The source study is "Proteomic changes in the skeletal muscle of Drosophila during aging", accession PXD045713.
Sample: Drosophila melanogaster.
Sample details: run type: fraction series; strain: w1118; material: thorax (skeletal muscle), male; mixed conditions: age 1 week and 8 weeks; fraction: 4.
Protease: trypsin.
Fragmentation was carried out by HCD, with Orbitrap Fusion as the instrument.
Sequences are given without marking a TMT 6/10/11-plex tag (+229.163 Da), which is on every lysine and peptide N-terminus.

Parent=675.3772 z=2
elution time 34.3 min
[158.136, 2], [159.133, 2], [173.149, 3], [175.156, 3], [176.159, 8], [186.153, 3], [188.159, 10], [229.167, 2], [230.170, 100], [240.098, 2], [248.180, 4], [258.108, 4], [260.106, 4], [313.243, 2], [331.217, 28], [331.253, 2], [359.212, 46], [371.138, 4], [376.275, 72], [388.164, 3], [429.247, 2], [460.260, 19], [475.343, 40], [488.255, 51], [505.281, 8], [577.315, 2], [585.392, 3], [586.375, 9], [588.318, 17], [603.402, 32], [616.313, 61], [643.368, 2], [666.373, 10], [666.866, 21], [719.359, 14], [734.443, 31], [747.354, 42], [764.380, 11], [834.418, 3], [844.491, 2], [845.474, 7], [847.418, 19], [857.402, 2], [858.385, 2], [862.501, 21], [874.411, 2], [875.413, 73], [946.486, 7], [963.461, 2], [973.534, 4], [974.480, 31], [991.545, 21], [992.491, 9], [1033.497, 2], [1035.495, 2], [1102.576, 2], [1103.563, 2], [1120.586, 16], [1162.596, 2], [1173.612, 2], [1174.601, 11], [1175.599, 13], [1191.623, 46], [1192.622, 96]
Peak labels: 230.170 is tag ion, 875.413 is b5, 376.275 is y1, 616.313 is b3, 488.255 is b2, 359.212 is b1, 747.354 is b4, 475.343 is y2, 603.402 is y3, 734.443 is y4, 974.480 is b6, 331.217 is a1, 666.866 is p-NH3^2, 991.545 is y6, 862.501 is y5, 460.260 is a2, 847.418 is a5, 588.318 is a3, 719.359 is a4, 666.373 is p-H2O^2, 586.375 is y3-NH3, 845.474 is y5-NH3, 946.486 is a6, 260.106 is int. QM, 258.108 is int. EQ, 973.534 is y6-H2O, 585.392 is y3-H2O, 388.164 is int. QMQ, 240.098 is int. EQ-H2O, 858.385 is b5-NH3, 857.402 is b5-H2O
Ranked matches: {"EEQMQVK": 0.99}
Chemical formula: C52[13C]8H102N12[15N]2O18S; Calculated monoisotopic mass: 1348.7426 Da; Explained intensity: 74%; Bond coverage: 6 of 6; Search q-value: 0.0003; From protein: Flotillin-1 (Flo1, O61491); Protein positions: 254-260; Taxon: Drosophila melanogaster; Observed mass: 1348.740 Da